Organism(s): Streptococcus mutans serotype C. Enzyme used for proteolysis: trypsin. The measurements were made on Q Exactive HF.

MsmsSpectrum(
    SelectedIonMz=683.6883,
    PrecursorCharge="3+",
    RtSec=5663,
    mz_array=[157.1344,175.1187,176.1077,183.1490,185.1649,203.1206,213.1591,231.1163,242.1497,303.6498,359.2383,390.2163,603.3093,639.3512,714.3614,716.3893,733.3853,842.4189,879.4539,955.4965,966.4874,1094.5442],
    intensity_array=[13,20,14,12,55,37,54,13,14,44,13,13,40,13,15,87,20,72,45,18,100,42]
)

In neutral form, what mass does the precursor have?
2048.043 Da, obtained as 3 × (m/z − 1.00728).

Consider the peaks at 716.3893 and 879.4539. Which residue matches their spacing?
The difference is 163.0646, which corresponds to tyrosine (Y), residue mass 163.0633.

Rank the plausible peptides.
1) LM(+15.99)RPEAQIQSYIEDALR (almost certain)

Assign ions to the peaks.
y1: 175.12
QI internal: 242.15
y3: 359.24
y5: 603.31
b6: 714.36
y6: 716.39
b7: 842.42
y7: 879.45
b8: 955.50
y8: 966.49
y9: 1094.54

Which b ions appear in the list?
b6, b7 and b8.

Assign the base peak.
m/z 966.4874 corresponds to y8, i.e. the last 8 residues (SYIEDALR), charge 1+.